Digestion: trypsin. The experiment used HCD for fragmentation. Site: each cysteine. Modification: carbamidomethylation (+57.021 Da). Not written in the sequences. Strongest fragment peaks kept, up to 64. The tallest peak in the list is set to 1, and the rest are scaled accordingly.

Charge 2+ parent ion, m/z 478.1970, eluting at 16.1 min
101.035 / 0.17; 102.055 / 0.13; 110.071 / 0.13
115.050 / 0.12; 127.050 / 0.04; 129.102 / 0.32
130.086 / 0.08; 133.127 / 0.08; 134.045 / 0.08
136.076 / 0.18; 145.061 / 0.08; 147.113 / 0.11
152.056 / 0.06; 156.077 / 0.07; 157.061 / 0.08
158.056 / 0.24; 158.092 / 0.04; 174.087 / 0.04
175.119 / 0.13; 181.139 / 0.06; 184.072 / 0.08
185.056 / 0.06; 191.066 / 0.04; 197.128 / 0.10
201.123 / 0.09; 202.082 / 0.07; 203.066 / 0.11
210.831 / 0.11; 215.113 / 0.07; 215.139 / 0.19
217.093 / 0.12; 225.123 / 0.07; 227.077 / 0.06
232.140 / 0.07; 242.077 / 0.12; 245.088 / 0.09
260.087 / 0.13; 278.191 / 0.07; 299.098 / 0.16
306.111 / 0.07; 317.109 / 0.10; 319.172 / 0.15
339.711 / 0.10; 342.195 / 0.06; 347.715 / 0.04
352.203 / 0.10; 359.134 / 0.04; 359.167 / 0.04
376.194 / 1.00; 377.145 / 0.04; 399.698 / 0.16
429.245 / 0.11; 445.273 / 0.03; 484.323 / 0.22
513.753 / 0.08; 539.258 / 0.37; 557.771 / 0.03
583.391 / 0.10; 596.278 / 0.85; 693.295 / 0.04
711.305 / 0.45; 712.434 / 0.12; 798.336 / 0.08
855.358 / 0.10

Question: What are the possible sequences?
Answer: (carb)-GGSDGYGSGR [0.99]

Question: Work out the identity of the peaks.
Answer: 175.12 is y1, 232.14 is y2, 319.17 is y3, 376.19 is y4, 539.26 is y5, 596.28 is y6, 711.31 is y7, 798.34 is y8, 855.36 is y9, 101.04 is b1, 158.06 is b2, 245.09 is b3, 158.09 is y1-17, 215.11 is y2-17, 359.17 is y4-17, 693.30 is y7-18, 227.08 is b3-18, 217.09 is a3, 127.05 is int GS-18, 145.06 is int GS, 184.07 is int GSG-18, 185.06 is int SD-18, 202.08 is int GSG, 203.07 is int SD, 242.08 is int GSD-18, 260.09 is int GSD, 317.11 is int GSDG, 136.08 is immonium Y

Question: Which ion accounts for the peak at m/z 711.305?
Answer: m/z 711.305 represents y7, namely the last 7 residues (DGYGSGR), charge 1+.

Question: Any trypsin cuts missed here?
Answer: Zero missed sites.